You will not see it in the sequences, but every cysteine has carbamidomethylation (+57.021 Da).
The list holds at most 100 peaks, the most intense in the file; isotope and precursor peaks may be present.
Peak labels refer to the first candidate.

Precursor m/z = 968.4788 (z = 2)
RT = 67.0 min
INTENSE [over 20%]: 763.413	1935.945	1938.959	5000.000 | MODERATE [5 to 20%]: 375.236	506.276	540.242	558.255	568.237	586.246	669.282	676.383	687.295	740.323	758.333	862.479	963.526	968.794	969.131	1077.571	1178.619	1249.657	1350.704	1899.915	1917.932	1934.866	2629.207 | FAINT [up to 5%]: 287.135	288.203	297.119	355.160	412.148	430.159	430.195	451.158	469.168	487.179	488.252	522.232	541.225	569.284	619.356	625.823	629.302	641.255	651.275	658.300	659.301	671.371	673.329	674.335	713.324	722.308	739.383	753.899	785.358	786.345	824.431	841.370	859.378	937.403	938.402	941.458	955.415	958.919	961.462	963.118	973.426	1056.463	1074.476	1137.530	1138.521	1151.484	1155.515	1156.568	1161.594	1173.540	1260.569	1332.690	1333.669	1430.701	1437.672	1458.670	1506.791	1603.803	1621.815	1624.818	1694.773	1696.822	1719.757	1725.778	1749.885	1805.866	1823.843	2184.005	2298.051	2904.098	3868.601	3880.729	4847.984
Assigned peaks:
* 287.135 = int(ATN)
* 288.203 = y2
* 297.119 = b4-H2O
* 375.236 = y3
* 412.148 = b5-H2O
* 430.159 = b5
* 469.168 = b6-H2O
* 487.179 = b6
* 506.276 = y4
* 558.255 = a7
* 568.237 = b7-H2O
* 586.246 = b7
* 619.356 = y5
* 659.301 = a8
* 669.282 = b8-H2O
* 676.383 = y6
* 687.295 = b8
* 740.323 = b9-H2O
* 753.899 = y15^2
* 758.333 = b9
* 763.413 = y7
* 841.370 = b10-H2O
* 859.378 = b10
* 862.479 = y8
* 955.415 = b11-H2O
* 963.526 = y9
* 973.426 = b11
* 1056.463 = b12-H2O
* 1074.476 = b12
* 1077.571 = y10
* 1155.515 = b13-H2O
* 1161.594 = y11-NH3
* 1173.540 = b13
* 1178.619 = y11
* 1249.657 = y12
* 1260.569 = b14
* 1332.690 = y13-H2O
* 1333.669 = y13-NH3
* 1350.704 = y13
* 1506.791 = y15
* 1603.803 = y16-H2O
* 1621.815 = y16
* 1749.885 = y18
* 1935.945 = precursor
Proposed sequence: EGGADGVTATNTVSGLMSIR
Confidence in the match: secure
Elemental formula: C78H134N24O31S | Monoisotopic mass: 1934.9368 Da | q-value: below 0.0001 | Observed mass: 1934.943 Da | Residues the ladder does not order: E1-G2, G3-A4, I19-R20
Likely interfering peptide: FKPAYNPYTEPSMEIFSYHEGLQR, 3+, precursor 968.80. Ions: y6 739.383, y18 2184.005, y19 2298.051, y22 2629.207

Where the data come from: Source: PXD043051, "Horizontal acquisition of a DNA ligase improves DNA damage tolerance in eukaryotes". The sample under study is from Adineta vaga. Sample details: material: whole animal soluble protein extract. The proteins had been digested by trypsin. Note that the instrument was timsTOF Pro.